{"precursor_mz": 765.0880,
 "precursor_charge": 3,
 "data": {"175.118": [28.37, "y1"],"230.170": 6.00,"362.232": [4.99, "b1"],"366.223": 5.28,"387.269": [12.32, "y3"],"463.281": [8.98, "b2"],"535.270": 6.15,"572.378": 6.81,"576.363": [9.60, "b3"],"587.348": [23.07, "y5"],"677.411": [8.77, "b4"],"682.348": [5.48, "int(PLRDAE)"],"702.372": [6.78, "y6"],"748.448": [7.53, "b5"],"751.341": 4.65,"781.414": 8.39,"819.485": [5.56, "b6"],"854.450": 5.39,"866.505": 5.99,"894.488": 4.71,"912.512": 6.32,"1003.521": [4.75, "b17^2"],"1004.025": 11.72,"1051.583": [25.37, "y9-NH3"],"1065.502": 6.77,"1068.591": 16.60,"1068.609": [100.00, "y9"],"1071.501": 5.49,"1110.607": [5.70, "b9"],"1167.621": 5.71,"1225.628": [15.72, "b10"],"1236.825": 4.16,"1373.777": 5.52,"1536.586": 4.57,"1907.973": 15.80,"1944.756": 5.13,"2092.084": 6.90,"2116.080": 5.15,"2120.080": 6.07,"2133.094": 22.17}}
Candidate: [TMTpro]-GTITAASGFDPLRDAEVLR (near certain, 99%)
PTMs: a TMTpro tag on the N-terminus
Error: +1.0 ppm
Intensity explained: 60%
Bond coverage: 13 of 18
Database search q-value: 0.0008
From protein: Annexin A11 (Anxa11, P97384)
Protein's organism: Mus musculus
Order not shown by the fragments: S7-F9, P11-R13, A15-E16

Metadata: The sample analysed here came from Mus musculus. Sample conditions: strain: C57BL/6J; genotype: wild type; mixed in run: ages 6, 15, 24 and 30 months. The proteins were cleaved with trypsin. For these measurements the instrument was Orbitrap Fusion Lumos.